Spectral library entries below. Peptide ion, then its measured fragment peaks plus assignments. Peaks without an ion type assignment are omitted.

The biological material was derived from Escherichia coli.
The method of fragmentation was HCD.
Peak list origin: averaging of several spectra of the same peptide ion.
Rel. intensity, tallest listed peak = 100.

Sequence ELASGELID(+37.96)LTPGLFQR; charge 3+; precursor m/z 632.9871
101.071	7.6 imm(Q)
102.055	30.0 a1
112.087	9.3 imm(R-NH3)
120.081	69.7 imm(F)
157.109	9.3 y1-H2O
158.093	11.1 y1-NH3
175.119	68.3 y1
215.139	89.7 a2
225.124	7.0 b2-H2O
243.133	14.2 b2
268.167	15.6 internal PGL
286.151	7.1 y2-NH3
303.178	8.2 y2
359.207	16.3 y6^2
383.194	7.2 b4-H2O
433.218	15.9 y3-NH3
450.248	14.7 y3
543.288	6.4 internal PGLFQ
563.331	12.1 y4
620.351	39.7 y5
717.407	100.0 y6
818.453	8.6 y7
931.539	6.7 y8
948.406	6.4 b9-H2O
Certainty: secure, 99%

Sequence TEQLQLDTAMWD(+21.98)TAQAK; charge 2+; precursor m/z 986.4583
101.071	100.0 imm(Q)
102.055	12.5 imm(E)
104.053	5.7 imm(M)
129.102	45.2 y1-H2O
130.086	28.0 y1-NH3
147.113	51.2 y1
155.082	10.2 internal TA-H2O
159.092	36.3 imm(W)
173.092	7.3 internal TA
200.140	12.9 y2-H2O
201.124	10.9 y2-NH3
203.103	61.6 a2
213.087	10.2 b2-H2O
218.150	54.8 y2
231.098	64.8 b2
240.098	33.2 internal EQ-H2O
258.108	21.8 internal EQ
301.151	12.2 internal TAQ
328.198	20.1 y3-H2O
329.182	35.8 y3-NH3
331.161	7.2 a3
341.145	12.8 b3-H2O
346.209	15.9 y3
353.181	18.9 internal EQL-H2O
359.156	95.7 b3
370.208	10.5 internal QLQ
371.194	7.0 internal EQL
417.246	12.8 y4
454.233	9.0 b4-H2O
472.240	20.6 b4
518.296	16.4 y5
655.302	10.1 y6
841.383	9.2 y7
972.426	10.2 y8
1043.465	10.0 y9
1144.507	36.5 y10
1259.537	34.4 y11
1355.592	8.7 y12-NH3
1372.614	42.7 y12
1454.629	42.7 b12
1482.677	9.6 y13-H2O
1483.653	17.6 y13-NH3
1500.674	27.5 y13
1613.762	16.9 y14
Certainty: secure, 99%

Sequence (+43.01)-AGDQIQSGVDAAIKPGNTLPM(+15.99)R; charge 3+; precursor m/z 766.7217
101.071	31.7 imm(Q)
115.050	32.2 b1
172.072	9.9 b2
175.119	37.3 y1
258.108	10.6 internal DAA
287.098	43.8 b3
301.114	81.5 internal GDQ
357.176	7.7 internal DQI
386.207	11.9 internal IQSG
398.129	9.2 b4-NH3
414.198	18.0 internal GDQI
415.155	40.0 b4
419.205	15.2 y3
451.236	10.1 y8^2
457.240	7.6 internal QIQS
483.277	8.8 y9-CH4SO^2
485.233	12.7 internal DQIQ
515.281	22.2 y9^2
528.237	18.0 b5
642.857	22.3 y12^2
700.374	20.4 y13^2
746.414	15.3 y15-CH4SO^2
778.417	22.3 y15^2
789.931	37.9 y16-CH4SO^2
821.932	46.0 y16^2
837.457	89.6 y8-CH4SO
853.961	27.6 y17-CH4SO^2
876.959	16.7 y17-H2O^2
877.451	50.0 y17-NH3^2
885.961	48.7 y17^2
901.455	100.0 y8
910.502	17.9 y18-CH4SO^2
942.511	26.9 y18^2
965.550	29.0 y9-CH4SO
1029.552	22.7 y9
1078.643	10.8 y10-CH4SO
1142.627	10.7 y10
Certainty: probable, 95%

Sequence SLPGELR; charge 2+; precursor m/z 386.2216
60.045	1.9 a1
70.066	44.6 imm(P)
84.045	16.7 imm(E-H2O)
86.097	100.0 imm(L/I)
102.055	3.2 imm(E)
112.087	3.5 imm(R-NH3)
127.087	1.4 internal PG-CO
155.082	3.0 internal PG
158.093	3.9 y1-NH3
173.128	65.0 a2
175.119	20.7 y1
183.113	1.5 b2-H2O
201.124	12.3 b2
271.178	2.4 y2-NH3
286.164	62.9 y5^2
288.203	12.5 y2
417.246	2.6 y3
474.267	17.5 y4
571.320	32.9 y5
Certainty: secure, 99%

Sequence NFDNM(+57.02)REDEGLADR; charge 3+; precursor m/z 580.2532
120.081	73.2 imm(F)
158.092	4.8 y1-NH3
175.119	55.8 y1
234.124	100.0 a2
237.637	3.5 y4^2
245.093	9.4 b2-NH3
262.118	16.0 b2
273.119	5.1 y2-NH3
290.146	8.9 y2
344.156	4.1 y3-NH3
360.119	2.4 b3-NH3
361.183	51.8 y3
377.145	3.2 b3
474.267	13.7 y4
530.755	10.8 y9^2
531.290	47.8 y5
642.320	7.5 y6-H2O
660.332	27.7 y6
775.357	16.3 y7
886.392	3.0 y8-H2O
904.400	3.6 y8
Certainty: secure, 98%